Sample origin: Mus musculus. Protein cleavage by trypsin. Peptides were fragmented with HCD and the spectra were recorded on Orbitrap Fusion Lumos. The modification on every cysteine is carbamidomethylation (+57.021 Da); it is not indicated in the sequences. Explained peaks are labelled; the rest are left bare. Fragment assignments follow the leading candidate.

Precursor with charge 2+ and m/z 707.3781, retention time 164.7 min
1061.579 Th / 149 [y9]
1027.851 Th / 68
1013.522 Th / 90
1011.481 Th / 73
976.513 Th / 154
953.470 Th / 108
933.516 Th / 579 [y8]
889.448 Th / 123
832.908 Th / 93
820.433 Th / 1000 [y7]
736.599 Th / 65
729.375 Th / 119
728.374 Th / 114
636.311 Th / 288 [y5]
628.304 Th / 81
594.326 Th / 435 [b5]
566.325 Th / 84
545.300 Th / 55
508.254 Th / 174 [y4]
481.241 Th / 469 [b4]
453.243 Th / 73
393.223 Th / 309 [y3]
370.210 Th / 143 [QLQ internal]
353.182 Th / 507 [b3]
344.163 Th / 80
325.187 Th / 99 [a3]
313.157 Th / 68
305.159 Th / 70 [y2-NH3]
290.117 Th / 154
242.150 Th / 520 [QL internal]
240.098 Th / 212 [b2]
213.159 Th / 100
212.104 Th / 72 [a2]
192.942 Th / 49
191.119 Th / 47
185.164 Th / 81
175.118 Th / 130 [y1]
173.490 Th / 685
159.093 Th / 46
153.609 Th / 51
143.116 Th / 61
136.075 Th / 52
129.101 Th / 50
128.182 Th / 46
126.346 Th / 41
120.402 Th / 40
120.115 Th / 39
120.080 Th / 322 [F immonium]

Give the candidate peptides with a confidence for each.
(pyro)-QQLQLLAQDAFR (confidence 99%)

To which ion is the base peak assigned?
Ion y7 is the peak at m/z 820.433: the last 7 residues (LAQDAFR), charge 1+.

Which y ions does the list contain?
y1, y3, y4, y5, y7, y8 and y9.

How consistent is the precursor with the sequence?
theoretical_mz=707.3779; error=+0.3 ppm.

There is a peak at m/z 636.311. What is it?
The ion y5 gives the peak at m/z 636.311; it corresponds to the last 5 residues (QDAFR), charge 1+.